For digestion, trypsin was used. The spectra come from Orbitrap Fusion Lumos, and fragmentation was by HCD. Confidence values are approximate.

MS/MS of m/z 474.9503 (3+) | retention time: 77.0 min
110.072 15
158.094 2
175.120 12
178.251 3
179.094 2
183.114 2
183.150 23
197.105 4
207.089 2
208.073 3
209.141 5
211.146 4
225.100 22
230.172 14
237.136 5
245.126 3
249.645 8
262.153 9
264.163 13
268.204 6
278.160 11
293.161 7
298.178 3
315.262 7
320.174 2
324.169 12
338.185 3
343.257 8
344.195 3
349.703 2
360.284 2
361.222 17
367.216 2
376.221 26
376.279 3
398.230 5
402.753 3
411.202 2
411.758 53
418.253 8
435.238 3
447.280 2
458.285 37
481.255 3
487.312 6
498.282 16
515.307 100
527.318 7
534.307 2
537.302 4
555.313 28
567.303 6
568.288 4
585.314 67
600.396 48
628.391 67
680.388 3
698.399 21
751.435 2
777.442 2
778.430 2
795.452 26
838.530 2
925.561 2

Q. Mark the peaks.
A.
imm(H) 110.07
y1-NH3 158.09
y1 175.12
internal IP-CO 183.15
internal SH-CO 197.11
internal SH-H2O 207.09
internal HV-CO 209.14
internal IP 211.15
internal SH 225.10
whole tag 230.17
internal HV 237.14
y2-NH3 245.13
y4 2+ 249.65
y2 262.15
y5 2+ 293.16
internal PIS 298.18
a1 315.26
internal ISH-H2O 320.17
internal SHV 324.17
internal ISH 338.19
b1 343.26
y3-NH3 344.20
y6 2+ 349.70
y3 361.22
y7 2+ 398.23
internal SHVS 411.20
internal PISH 435.24
b2 458.29
y4-NH3 481.26
a3 487.31
y4 498.28
b3 515.31
internal PISHV 534.31
y5-H2O 567.30
y5-NH3 568.29
y5 585.31
a4 600.40
b4 628.39
y6-H2O 680.39
y6 698.40
y7-H2O 777.44
y7-NH3 778.43
y7 795.45
b6 838.53
b7 925.56

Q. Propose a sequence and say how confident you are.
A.
  [TMT6plex]-IDGIPISHVSR	99%

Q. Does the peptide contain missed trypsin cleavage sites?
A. None.

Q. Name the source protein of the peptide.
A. ABC transporter related (Dhaf_2358, B8FTF4), residues 439 to 449.

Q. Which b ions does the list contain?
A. b1, b2, b3, b4, b6 and b7.